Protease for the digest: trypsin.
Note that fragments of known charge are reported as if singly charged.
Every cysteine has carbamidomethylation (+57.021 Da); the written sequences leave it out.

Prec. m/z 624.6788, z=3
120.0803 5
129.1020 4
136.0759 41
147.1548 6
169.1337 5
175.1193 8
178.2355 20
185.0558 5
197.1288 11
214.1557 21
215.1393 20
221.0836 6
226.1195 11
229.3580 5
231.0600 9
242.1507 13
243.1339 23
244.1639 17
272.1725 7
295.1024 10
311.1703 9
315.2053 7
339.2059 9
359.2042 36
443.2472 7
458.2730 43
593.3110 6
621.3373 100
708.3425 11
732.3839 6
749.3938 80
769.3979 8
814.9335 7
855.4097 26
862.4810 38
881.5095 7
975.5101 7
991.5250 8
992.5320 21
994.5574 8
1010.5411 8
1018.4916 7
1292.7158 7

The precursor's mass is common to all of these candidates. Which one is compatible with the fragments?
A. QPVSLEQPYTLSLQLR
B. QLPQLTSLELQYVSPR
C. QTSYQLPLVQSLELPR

Best fit: B
The matched b and y ions number 2 for A, 12 for B and 2 for C.

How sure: 99%
Peaks accounted for: 175.12 = y1, 272.17 = y2, 359.20 = y3, 458.27 = y4, 621.34 = y5, 311.17 = y5²⁺, 749.39 = y6, 862.48 = y7, 991.53 = y8, 242.15 = b2, 339.21 = b3, 881.51 = b8, 214.16 = a2, 197.13 = internal LT-H2O, 215.14 = internal LT, 226.12 = internal PQ, 243.13 = internal LE, 443.25 = internal SLEL, 136.08 = immonium Y